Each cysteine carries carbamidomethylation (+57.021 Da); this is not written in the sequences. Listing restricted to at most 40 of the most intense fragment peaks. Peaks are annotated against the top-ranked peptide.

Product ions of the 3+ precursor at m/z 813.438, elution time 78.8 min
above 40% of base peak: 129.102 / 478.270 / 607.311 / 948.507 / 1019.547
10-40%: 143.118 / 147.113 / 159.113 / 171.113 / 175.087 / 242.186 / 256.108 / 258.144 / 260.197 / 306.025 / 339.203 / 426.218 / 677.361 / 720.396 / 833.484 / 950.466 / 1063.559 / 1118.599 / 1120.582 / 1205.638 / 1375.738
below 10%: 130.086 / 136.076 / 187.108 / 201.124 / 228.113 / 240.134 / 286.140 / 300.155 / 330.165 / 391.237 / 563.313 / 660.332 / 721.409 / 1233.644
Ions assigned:
129.10	y1-H2O
130.09	y1-NH3
136.08	imm. Y
143.12	internal-IG-CO
147.11	y1
159.11	internal-SV-CO
171.11	internal-IG
187.11	internal-SV
201.12	internal-LS
240.13	internal-GLS-H2O
242.19	b2
258.14	internal-GLS
260.20	y2
286.14	internal-VAD
300.16	internal-ADL
330.17	internal-IES
391.24	y3
478.27	y4
563.31	b5
607.31	y5
660.33	b6-NH3
677.36	b6
720.40	y6
833.48	y7
948.51	y8
950.47	b8
1019.55	y9
1063.56	b9
1118.60	y10
1120.58	b10
1205.64	y11
1233.64	b11
1375.74	y13
Call: LKGYTNW(+15.99)AIGLSVADLIESMLK
ID confidence: 75%
Also possible: none
Neutral mass: 2437.292 Da

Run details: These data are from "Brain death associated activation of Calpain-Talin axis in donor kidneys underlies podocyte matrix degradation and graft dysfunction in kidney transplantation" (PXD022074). The sample was sourced from Homo sapiens. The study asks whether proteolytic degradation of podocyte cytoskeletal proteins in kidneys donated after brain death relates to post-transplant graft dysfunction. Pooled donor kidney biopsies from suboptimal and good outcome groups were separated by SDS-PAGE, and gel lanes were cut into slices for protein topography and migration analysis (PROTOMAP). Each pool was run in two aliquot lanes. Experimental condition: run type: fraction series; material: kidney cortex biopsy, pooled; fraction: gel slice 17. Protein digestion was performed with trypsin. Run on Q Exactive HF.